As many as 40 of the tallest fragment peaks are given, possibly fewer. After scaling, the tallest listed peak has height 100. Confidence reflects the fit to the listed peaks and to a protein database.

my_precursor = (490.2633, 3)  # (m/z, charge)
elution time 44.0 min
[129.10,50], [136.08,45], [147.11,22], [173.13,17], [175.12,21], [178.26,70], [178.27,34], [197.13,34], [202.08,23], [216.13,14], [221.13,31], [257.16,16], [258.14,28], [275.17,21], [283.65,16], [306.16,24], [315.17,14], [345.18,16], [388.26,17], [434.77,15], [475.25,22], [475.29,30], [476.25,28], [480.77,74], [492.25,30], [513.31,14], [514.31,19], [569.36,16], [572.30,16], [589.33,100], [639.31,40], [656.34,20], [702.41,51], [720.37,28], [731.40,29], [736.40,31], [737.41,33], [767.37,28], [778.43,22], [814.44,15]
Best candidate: SKEFFQINSLQK - very strong
Error: -2.8 ppm
Intensity explained: 42%
Bonds covered: 10 of 11
Order taken from the database: S1-K2
Peaks accounted for:
147.11  y1
275.17  y2
388.26  y3
475.29  y4
589.33  y5
702.41  y6
216.13  b2
345.18  b3
492.25  b4
639.31  b5
767.37  b6
129.10  y1-H2O
257.16  y2-H2O
258.14  y2-NH3
572.30  y5-NH3
315.17  internal INS

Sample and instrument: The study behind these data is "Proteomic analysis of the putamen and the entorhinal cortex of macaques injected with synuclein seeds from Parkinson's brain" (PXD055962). Cleaved with trypsin. Instrument: Orbitrap Fusion Lumos, HCD.